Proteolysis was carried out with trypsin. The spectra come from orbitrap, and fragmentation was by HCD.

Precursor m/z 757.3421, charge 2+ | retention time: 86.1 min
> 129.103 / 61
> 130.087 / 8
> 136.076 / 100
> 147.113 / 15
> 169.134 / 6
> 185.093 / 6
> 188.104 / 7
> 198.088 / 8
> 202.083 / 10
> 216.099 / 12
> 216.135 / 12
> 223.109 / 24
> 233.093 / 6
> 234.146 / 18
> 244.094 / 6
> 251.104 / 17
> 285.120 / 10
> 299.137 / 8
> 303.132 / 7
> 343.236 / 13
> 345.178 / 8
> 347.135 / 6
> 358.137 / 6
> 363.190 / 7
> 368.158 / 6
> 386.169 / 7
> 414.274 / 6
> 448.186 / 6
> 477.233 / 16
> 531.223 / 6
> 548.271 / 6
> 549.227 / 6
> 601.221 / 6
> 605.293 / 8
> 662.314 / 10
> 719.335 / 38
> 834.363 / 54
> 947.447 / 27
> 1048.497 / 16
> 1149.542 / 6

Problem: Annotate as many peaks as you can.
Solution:
y1 +K: 147.113
y2 +S: 234.146
y3 +E: 363.190
y4 +N: 477.233
y5 +A: 548.271
y6 +G: 605.293
y11: 1048.497
y12 +T: 1149.542
b2 +YS: 251.104
y1-H2O: 129.103
y1-NH3: 130.087
y2-H2O: 216.135
y3-H2O: 345.178
b2-H2O: 233.093
b3-H2O: 347.135
b4-H2O: 448.186
a2: 223.109
NT-CO internal: 188.104
NT-H2O internal: 198.088
SN internal: 202.083
NT internal: 216.099
NE internal: 244.094
SNT-H2O internal: 285.120
SNT internal: 303.132
imm(Y): 136.076

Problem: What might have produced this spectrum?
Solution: YSNTSIN(deam)GAGANESK
Confidence: 90%